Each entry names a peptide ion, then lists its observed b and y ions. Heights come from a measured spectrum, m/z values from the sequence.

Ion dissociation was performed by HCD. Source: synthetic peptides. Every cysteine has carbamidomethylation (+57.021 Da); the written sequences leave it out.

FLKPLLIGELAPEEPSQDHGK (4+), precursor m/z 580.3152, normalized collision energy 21
147.11 1 y1
204.13 1 y2
261.16 4 b2
300.20 1 b5(2+)
341.19 2 y3
356.74 8 b6(2+)
375.17 7 y10(3+)
384.69 6 y7(2+)
389.25 1 b3
398.85 3 y11(3+)
413.28 9 b7(2+)
436.55 2 y12(3+)
441.79 6 b8(2+)
449.21 1 y8(2+)
456.22 1 y4
479.56 1 y13(3+)
498.57 4 y14(3+)
506.32 14 b9(2+)
513.73 1 y9(2+)
536.26 14 y15(3+)
562.25 100 y10(2+)
562.86 10 b10(2+)
573.96 1 y16(3+)
597.77 54 y11(2+)
598.38 5 b11(2+)
599.39 6 b5
644.00 1 y18(3+)
654.31 28 y12(2+)
671.31 1 y6
686.70 7 y19(3+)
711.42 1 b13(2+)
712.48 55 b6
718.84 15 y13(2+)
724.40 1 y20(3+)
747.35 79 y14(2+)
768.36 8 y7
775.95 1 b14(2+)
803.89 9 y15(2+)
825.56 13 b7
882.58 3 b8
897.41 2 y8
965.50 1 y18(2+)
1011.62 9 b9
1026.45 1 y9
1123.50 7 y10
1124.71 1 b10
1194.54 1 y11
1195.74 1 b11

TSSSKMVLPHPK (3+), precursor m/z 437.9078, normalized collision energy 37
147.11 22 y1
189.09 18 b2
191.12 2 y3(2+)
239.64 3 y4(2+)
244.17 100 y2
246.13 1 b5(2+)
381.22 18 y3
475.29 1 y8(2+)
478.28 45 y4
491.25 5 b5
518.80 1 y9(2+)
562.32 1 y10(2+)
591.36 11 y5
605.83 3 y11(2+)
622.29 13 b6
690.43 12 y6
721.35 7 b7
821.47 19 y7
949.57 1 y8
1036.60 1 y9

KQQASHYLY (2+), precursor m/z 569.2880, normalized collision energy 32
182.08 65 y1
295.17 27 y2
340.68 100 b6(2+)
422.21 59 b7(2+)
478.75 17 b8(2+)
543.29 14 b5
595.29 9 y4
680.35 89 b6
682.32 7 y5
843.41 23 b7
881.42 9 y7
956.49 8 b8

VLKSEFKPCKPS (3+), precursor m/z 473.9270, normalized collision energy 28
106.05 1 y1
203.10 54 y2
213.16 17 b2
294.64 23 y5(2+)
331.20 8 y3
341.25 1 b3
358.69 3 y6(2+)
416.75 2 b7(2+)
428.29 2 b4
432.23 10 y7(2+)
491.23 5 y4
496.75 2 y8(2+)
540.26 43 y9(2+)
557.33 6 b5
588.28 55 y5
604.31 100 y10(2+)
609.34 4 b10(2+)
660.85 30 y11(2+)
704.40 6 b6
716.38 6 y6
832.49 2 b7
863.44 4 y7
992.49 4 y8
1079.52 9 y9

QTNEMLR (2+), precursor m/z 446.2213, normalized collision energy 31
175.12 90 y1
230.11 5 b2
288.20 69 y2
331.67 3 y5(2+)
419.24 84 y3
548.29 46 y4
662.33 100 y5
763.38 34 y6

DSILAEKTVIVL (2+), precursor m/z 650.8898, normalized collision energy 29
132.10 31 y1
203.07 9 b2
231.17 100 y2
316.15 38 b3
344.25 4 y3
379.21 1 b7(2+)
429.23 17 b4
429.73 4 b8(2+)
479.27 7 b9(2+)
500.27 12 b5
535.81 5 b10(2+)
585.34 3 b11(2+)
629.31 18 b6
672.47 7 y6
757.41 7 b7
801.51 15 y7
858.46 25 b8
872.55 26 y8
957.53 77 b9
985.63 18 y9
1070.61 88 b10
1169.68 9 b11

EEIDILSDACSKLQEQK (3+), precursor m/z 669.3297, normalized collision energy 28
147.11 10 y1
259.09 24 b2
275.17 4 y2
372.18 1 b3
404.21 5 y3
487.20 5 b4
510.76 1 y8(2+)
532.27 5 y4
546.28 8 y9(2+)
600.29 2 b5
603.79 11 y10(2+)
645.36 4 y5
647.31 62 y11(2+)
703.85 100 y12(2+)
760.39 24 y13(2+)
817.91 66 y14(2+)
860.48 4 y7
874.45 35 y15(2+)
1020.51 4 y8
1091.55 2 y9
1206.58 2 y10
1293.61 6 y11

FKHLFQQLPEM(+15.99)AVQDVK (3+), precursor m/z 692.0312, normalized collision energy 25
147.11 6 y1
246.18 18 y2
276.17 6 b2
361.21 4 y3
401.22 1 b6(2+)
403.71 1 y7(2+)
413.23 1 b3
465.25 16 b7(2+)
489.27 4 y4
516.76 86 y9(2+)
521.80 87 b8(2+)
526.31 6 b4
570.32 4 b9(2+)
573.30 10 y10(2+)
588.34 5 y5
634.84 5 b10(2+)
637.33 3 y11(2+)
659.37 8 y6
673.38 4 b5
701.36 3 y12(2+)
708.36 6 b11(2+)
743.88 5 b12(2+)
774.89 4 y13(2+)
793.41 5 b13(2+)
801.44 4 b6
806.41 8 y7
831.43 1 y14(2+)
857.44 3 b14(2+)
899.96 9 y15(2+)
914.96 17 b15(2+)
929.50 10 b7
935.45 7 y8
964.49 6 b16(2+)
1032.50 100 y9
1042.58 34 b8
1145.59 3 y10
1273.65 1 y11

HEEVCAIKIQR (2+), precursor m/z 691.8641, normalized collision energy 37
175.12 100 y1
267.11 55 b2
396.15 17 b3
495.22 11 b4
544.36 13 y4
657.44 13 y5
728.48 11 y6
888.51 49 y7
987.58 30 y8
1116.62 76 y9
1245.66 44 y10

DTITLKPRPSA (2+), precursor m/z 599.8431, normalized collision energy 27
217.08 17 b2
274.14 6 y3
328.20 4 y6(2+)
330.17 12 b3
384.74 2 y7(2+)
430.24 2 y4
431.21 30 b4
435.26 44 y8(2+)
463.28 4 b8(2+)
491.81 41 y9(2+)
527.29 100 y5
542.33 34 y10(2+)
544.30 5 b5
555.32 4 b10(2+)
655.39 58 y6
768.47 38 y7
869.52 56 y8
925.55 4 b8
982.60 7 y9

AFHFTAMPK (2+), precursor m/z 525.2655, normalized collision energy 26
147.11 3 y1
219.11 3 b2
244.17 36 y2
338.17 5 b6(2+)
356.17 21 b3
375.21 3 y3
403.69 1 b7(2+)
416.21 100 y7(2+)
446.24 2 y4
452.21 1 b8(2+)
489.75 13 y8(2+)
503.24 4 b4
547.29 10 y5
604.29 2 b5
675.32 12 b6
694.36 28 y6
806.37 15 b7
831.42 14 y7
903.42 1 b8
978.49 1 y8

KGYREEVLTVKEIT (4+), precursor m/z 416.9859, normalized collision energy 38
120.07 100 y1
233.15 2 y2
317.67 5 b5(2+)
349.19 2 b3
362.19 2 y3
382.19 52 b6(2+)
431.72 39 b7(2+)
488.27 17 b8(2+)
490.29 22 y4
505.29 4 b4
538.79 8 b9(2+)
588.32 2 b10(2+)
589.36 5 y5
634.33 5 b5
716.89 3 b12(2+)
763.37 40 b6
862.44 20 b7
975.53 7 b8
1076.57 7 b9
1175.64 5 b10

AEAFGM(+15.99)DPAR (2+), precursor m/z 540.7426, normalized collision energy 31
175.12 8 y1
201.09 100 b2
246.16 1 y2
272.12 54 b3
303.14 3 y5(2+)
331.65 4 y6(2+)
343.21 45 y3
405.18 25 y7(2+)
419.19 2 b4
440.70 16 y8(2+)
458.24 13 y4
505.22 2 y9(2+)
605.27 10 y5
662.29 86 y6
809.36 43 y7
880.40 52 y8

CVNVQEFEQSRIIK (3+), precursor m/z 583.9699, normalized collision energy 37
147.11 100 y1
260.11 72 b2
260.20 18 y2
374.15 62 b3
473.22 11 b4
510.80 27 y8(2+)
616.41 43 y5
639.35 30 y10(2+)
688.88 13 y11(2+)
744.47 70 y6
745.90 18 y12(2+)
873.52 68 y7
1020.58 98 y8
1149.63 88 y9
1277.68 59 y10